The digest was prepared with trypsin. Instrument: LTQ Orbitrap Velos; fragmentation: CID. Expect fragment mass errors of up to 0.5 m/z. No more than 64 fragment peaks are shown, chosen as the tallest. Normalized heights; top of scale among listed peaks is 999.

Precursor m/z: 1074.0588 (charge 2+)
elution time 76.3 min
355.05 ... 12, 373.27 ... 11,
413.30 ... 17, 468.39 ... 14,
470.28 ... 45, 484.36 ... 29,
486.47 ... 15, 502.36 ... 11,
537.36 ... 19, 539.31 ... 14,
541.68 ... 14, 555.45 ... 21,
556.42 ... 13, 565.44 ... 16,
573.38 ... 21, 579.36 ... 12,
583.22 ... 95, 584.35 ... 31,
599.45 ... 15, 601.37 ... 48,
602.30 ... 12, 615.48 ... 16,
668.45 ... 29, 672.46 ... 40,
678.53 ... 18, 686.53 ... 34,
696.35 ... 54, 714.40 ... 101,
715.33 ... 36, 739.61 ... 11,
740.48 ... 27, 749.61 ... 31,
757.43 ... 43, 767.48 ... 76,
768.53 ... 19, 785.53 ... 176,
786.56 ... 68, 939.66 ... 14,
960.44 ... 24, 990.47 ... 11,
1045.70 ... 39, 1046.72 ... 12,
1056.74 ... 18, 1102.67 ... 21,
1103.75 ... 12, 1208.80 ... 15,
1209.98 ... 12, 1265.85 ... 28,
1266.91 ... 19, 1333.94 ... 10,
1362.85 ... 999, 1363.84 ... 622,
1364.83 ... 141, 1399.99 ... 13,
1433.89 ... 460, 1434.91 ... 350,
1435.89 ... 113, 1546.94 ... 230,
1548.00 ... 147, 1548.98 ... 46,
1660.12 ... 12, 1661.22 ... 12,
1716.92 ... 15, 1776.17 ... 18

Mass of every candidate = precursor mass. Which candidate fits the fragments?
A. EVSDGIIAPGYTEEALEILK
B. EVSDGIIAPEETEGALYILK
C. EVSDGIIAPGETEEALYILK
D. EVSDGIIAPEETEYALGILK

Option A, EVSDGIIAPGYTEEALEILK. The b and y ions that match come to 18 for A, 11 for B, 13 for C and 11 for D.

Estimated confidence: very high
Matched peaks: 470.28: b5-H2O; 484.36: y4-H2O; 573.38: a6; 583.22: b6-H2O; 601.37: b6; 602.30: b6 iso1; 615.48: y5; 668.45: y6-H2O; 696.35: b7-H2O; 714.40: b7; 715.33: b7 iso1; 757.43: a8; 767.48: b8-H2O; 768.53: b8-H2O iso1; 785.53: b8; 786.56: b8 iso1; 1045.70: y9; 1046.72: y9 iso1; 1102.67: b11; 1103.75: b11 iso1; 1265.85: y11; 1266.91: y11 iso1; 1362.85: y12; 1363.84: y12 iso1; 1433.89: y13; 1434.91: y13 iso1; 1546.94: y14; 1548.00: y14 iso1